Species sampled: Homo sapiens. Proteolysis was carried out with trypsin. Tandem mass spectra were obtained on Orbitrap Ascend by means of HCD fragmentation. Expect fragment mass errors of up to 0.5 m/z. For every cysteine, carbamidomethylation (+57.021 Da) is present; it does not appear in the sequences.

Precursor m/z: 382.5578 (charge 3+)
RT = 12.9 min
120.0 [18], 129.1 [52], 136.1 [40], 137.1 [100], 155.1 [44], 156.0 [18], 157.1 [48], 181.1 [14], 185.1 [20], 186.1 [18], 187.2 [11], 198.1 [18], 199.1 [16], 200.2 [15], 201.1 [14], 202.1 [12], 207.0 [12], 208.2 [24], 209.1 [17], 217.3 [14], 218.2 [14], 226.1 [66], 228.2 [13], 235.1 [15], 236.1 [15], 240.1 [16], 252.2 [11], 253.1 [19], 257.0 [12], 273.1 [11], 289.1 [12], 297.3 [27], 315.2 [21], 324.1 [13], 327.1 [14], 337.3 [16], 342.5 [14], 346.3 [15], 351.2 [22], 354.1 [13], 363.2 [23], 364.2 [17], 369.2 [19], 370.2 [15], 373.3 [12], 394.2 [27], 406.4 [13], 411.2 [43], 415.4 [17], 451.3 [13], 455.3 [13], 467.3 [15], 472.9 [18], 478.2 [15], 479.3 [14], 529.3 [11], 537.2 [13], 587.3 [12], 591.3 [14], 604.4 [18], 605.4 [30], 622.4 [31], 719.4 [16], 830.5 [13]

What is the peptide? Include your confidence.
  K[+8.0142]VQSGNINAAK[+8.0142] (near certain, 99%)

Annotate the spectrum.
y1-H2O at 137.1, y1 at 155.1, y2 at 226.1, b2 at 236.1, y3 at 297.3, y4-NH3 at 394.2, y4 at 411.2, b4 at 451.3, b6 at 622.4